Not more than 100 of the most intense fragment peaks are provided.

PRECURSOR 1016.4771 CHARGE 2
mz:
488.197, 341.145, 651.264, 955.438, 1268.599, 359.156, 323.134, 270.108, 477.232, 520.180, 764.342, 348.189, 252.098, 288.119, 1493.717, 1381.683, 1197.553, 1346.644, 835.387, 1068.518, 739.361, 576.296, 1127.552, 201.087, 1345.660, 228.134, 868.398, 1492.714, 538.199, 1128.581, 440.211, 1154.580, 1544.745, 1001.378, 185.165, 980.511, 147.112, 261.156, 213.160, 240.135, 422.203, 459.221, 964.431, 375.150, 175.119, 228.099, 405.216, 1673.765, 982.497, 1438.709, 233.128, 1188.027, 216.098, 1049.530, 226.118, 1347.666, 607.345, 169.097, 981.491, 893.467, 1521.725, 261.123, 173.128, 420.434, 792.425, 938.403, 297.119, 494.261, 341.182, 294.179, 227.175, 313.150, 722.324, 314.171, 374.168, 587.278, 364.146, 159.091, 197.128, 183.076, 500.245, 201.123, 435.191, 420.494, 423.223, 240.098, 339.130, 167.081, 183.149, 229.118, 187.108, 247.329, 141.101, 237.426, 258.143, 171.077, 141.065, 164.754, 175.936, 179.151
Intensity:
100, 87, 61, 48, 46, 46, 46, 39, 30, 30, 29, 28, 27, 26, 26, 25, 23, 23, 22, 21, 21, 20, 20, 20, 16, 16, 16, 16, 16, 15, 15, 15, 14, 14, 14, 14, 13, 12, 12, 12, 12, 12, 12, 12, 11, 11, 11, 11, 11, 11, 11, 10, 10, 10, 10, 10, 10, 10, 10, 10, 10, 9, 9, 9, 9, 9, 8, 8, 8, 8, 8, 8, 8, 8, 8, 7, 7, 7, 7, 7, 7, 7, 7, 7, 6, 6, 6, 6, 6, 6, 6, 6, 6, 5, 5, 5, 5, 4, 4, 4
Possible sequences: {"[Acetyl]-ASSAEYLAEISEYVESNK": "99%"}
PTMs: acetylation on the N-terminus | Molecular formula: C88H134N20O35 | Calculated monoisotopic mass: 2030.9320 Da | Intensity explained: 53% | Backbone bonds with an ion: 16 of 17 | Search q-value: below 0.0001 | From protein: Cytosolic non-specific dipeptidase (LOC103517369, A0A1S3DEZ8) | Location: 2-19 | Species: Diaphorina citri | Neutral mass: 2030.940 Da | Stretches of unproven order: A1-S2
Fragment annotation:
147.112 → y1
173.128 → int(IS-CO)
183.076 → b2-H2O
201.087 → b2
201.123 → int(IS)
229.118 → int(VE)
261.156 → y2
270.108 → b3-H2O
288.119 → b3
314.171 → int(LAE)
341.145 → b4-H2O
348.189 → y3
359.156 → b4
375.150 → int(SSAE)
459.221 → y4-H2O
477.232 → y4
488.197 → b5
576.296 → y5
651.264 → b6
722.324 → y6-NH3
739.361 → y6
764.342 → b7
835.387 → b8
868.398 → y7
938.403 → y8-NH3
955.438 → y8
964.431 → b9
1068.518 → y9
1197.553 → y10
1268.599 → y11
1381.683 → y12
1544.745 → y13
1673.765 → y14

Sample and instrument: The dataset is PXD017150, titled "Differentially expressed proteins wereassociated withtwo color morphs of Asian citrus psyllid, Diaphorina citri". Sample from Diaphorina citri. The digesting enzyme was trypsin. Measurements were performed with Q Exactive as the instrument.